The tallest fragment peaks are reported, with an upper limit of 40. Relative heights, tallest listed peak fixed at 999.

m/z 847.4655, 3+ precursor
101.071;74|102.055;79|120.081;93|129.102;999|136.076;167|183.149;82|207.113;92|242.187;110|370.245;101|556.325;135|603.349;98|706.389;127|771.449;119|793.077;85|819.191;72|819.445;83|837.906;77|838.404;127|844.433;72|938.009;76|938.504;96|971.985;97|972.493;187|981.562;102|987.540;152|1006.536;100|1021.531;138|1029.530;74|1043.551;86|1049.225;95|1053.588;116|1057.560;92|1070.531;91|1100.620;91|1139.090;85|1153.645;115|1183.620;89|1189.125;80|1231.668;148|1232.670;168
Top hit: YASISQEILRAIEKGNEYLKSK
ID confidence: tentative
Annotation:
m/z 129.10: y1-18
m/z 1232.67: b11
m/z 136.08: immonium Y
m/z 1053.59: y18^2
m/z 1153.65: y20^2
m/z 938.50: y8
m/z 207.11: a2
m/z 1189.13: b21-17^2
m/z 102.06: immonium E
m/z 101.07: immonium Q
Likely co-fragmented peptide: IKQINEALAKYGIGSIEEAEQLCLSKGINPR (4+, m/z 847.21): b2 242.19, b3 370.25, y7 771.45, y9 987.54, y10 1100.62

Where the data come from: The sample is from Akkermansia muciniphila ATCC BAA-835. Sample conditions: strain: MucT (ATCC BAA-835); material: cells; medium: basal medium; treatment: vehicle control; time: 21 h. The protein sample was treated with trypsin for digestion. Fragmentation: HCD; instrument: Orbitrap Exploris 480.